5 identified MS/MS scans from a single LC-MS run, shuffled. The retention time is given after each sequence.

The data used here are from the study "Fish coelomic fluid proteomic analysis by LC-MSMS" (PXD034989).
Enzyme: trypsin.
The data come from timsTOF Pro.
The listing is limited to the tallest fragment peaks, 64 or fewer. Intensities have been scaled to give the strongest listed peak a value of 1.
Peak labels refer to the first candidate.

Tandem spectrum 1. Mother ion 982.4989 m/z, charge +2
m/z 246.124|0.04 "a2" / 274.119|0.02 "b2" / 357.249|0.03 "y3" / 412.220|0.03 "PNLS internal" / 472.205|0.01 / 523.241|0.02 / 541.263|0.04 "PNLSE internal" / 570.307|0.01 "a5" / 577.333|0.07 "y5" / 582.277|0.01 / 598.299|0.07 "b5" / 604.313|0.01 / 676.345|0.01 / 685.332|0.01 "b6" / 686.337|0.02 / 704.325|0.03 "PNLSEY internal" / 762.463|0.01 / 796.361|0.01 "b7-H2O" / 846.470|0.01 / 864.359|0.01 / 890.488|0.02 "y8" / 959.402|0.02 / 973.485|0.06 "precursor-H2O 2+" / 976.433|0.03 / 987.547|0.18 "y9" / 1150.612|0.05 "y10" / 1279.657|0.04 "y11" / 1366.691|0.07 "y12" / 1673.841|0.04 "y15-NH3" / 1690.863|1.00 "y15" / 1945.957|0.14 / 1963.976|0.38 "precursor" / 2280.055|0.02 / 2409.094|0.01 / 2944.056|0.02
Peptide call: C[Carbamidomethyl]IPNLSEYPEAIGYPIK - very strong, 99%
tR = 77.7 min

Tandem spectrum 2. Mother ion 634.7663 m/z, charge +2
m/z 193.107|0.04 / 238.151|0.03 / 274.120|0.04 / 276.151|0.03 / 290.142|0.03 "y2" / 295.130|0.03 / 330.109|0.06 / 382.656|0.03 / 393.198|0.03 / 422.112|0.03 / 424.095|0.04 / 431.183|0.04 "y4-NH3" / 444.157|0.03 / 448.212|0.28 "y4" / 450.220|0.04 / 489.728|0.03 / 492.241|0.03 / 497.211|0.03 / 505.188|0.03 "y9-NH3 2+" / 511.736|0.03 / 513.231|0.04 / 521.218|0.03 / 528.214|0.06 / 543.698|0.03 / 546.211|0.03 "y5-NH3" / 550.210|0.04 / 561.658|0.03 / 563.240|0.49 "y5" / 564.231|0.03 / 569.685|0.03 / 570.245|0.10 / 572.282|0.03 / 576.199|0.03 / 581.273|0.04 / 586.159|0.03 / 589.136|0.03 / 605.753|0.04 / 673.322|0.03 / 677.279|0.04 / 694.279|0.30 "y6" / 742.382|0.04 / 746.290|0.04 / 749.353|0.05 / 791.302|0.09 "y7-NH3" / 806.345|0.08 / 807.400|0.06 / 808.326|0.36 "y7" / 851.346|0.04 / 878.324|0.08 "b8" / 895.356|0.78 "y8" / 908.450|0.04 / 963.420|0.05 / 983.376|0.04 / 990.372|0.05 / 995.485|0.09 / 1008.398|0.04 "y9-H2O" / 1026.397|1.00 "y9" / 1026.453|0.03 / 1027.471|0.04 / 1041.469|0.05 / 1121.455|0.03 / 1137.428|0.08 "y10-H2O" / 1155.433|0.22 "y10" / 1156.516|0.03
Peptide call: IEMSNMDGTDR - very strong, 99%
tR = 25.4 min

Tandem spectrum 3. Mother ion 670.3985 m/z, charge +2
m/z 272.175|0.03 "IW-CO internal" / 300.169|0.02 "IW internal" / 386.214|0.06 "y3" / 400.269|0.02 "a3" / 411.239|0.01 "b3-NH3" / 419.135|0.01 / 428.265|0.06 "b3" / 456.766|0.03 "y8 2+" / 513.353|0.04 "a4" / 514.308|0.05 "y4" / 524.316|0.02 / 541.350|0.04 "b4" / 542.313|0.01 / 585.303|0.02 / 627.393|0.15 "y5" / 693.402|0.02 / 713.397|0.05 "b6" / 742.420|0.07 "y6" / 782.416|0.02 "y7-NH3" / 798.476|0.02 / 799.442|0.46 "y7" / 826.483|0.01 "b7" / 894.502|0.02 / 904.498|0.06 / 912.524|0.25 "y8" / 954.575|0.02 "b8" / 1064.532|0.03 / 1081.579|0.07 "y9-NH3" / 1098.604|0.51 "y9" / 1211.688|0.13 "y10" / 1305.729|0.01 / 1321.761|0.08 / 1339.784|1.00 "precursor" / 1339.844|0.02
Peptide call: KIWIGDLKPNR - very strong, 99%
tR = 34.4 min

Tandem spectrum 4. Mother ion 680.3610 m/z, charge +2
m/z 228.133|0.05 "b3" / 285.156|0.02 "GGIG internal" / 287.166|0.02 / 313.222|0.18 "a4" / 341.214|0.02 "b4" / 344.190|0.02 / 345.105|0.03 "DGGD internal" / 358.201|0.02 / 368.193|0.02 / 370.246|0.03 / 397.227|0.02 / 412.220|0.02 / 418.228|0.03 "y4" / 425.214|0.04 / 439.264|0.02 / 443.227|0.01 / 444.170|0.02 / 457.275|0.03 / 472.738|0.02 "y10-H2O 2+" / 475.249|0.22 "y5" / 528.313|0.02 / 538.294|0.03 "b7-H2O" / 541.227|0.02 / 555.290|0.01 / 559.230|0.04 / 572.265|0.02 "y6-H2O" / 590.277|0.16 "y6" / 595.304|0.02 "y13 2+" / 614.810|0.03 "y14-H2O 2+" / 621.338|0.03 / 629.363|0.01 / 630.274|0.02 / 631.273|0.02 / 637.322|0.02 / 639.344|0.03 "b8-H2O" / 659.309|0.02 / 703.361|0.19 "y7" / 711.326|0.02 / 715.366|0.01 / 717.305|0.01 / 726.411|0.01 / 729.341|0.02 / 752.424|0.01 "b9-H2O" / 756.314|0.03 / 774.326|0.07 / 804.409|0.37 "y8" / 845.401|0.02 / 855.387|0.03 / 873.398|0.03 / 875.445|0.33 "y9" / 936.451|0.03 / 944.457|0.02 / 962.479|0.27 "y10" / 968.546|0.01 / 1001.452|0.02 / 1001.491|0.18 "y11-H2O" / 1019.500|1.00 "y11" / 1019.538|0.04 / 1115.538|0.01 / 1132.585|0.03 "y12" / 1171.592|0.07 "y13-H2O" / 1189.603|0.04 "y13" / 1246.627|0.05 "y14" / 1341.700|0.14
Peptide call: LGGIGSATLDGGDVK - very strong, 99%
tR = 44.8 min

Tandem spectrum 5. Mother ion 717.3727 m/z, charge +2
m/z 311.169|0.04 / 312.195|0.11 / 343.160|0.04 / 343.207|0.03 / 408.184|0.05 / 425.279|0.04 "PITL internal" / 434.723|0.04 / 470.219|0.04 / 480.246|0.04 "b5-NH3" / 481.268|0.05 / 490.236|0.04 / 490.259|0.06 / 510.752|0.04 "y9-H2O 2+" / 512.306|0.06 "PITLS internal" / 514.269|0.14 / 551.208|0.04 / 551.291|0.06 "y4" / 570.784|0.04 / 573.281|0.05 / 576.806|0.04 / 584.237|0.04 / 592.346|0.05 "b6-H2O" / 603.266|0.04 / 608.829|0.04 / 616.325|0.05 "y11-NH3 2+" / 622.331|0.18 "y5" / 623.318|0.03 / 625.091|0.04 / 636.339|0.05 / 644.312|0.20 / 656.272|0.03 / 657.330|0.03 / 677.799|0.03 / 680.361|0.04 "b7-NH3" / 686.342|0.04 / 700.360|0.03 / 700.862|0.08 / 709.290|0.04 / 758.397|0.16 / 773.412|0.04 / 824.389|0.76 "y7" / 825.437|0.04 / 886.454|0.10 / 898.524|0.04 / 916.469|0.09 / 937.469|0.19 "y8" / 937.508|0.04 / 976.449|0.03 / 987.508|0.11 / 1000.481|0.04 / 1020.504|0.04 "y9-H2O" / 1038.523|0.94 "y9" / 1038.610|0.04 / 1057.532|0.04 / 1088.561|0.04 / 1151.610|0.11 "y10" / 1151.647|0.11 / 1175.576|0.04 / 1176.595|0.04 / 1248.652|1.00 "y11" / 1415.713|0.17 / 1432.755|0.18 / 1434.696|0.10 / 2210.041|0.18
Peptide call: NAPITLSDANYVR - very strong, 99%
tR = 55.7 min